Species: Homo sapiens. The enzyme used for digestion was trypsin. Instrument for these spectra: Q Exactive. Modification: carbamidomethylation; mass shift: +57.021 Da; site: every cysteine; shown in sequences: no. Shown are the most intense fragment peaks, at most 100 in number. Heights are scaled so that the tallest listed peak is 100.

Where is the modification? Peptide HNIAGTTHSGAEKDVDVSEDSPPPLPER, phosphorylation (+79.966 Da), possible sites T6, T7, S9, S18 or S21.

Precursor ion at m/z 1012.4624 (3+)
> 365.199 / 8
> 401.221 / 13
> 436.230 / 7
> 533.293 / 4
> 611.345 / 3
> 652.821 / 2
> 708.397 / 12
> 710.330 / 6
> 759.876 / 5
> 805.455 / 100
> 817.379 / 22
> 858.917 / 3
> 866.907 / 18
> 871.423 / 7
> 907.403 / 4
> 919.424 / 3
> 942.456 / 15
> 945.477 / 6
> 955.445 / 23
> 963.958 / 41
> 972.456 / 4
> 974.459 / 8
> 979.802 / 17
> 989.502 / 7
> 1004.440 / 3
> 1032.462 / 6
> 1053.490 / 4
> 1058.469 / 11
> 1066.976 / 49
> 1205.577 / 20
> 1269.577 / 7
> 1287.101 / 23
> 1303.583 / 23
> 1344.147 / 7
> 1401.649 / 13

On the basis of y8 at 972.456 and b20^2 at 1032.462, the site that fits is S21, not S18. Placement on S21 fits b17^2 at 866.907, y8 at 972.456 and b20^2 at 1032.462; placement on S9 does not. Putting the modification on S21 matches b17^2 at 866.907, y8 at 972.456 and b20^2 at 1032.462; putting it on T7 does not. The modification sits at S21, so the peptide is HNIAGTTHSGAEKDVDVSEDS[+79.9663]PPPLPER.

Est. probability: 99%
Fragment matches: 805.455: y7, 1066.976: b21-H3PO4^2, 1287.101: y25-H3PO4^2, 955.445: y8-NH3, 817.379: b16^2, 1205.577: y11-H3PO4, 866.907: b17^2, 979.802: p-H3PO4^3, 401.221: y3, 1401.649: b14-H2O, 708.397: y6, 365.199: b3, 436.230: b4, 989.502: y9-H3PO4, 710.330: b14^2, 1032.462: b20^2, 759.876: b15^2, 972.456: y8, 1053.490: y20-H3PO4^2, 611.345: y5, 919.424: b9, 652.821: b13^2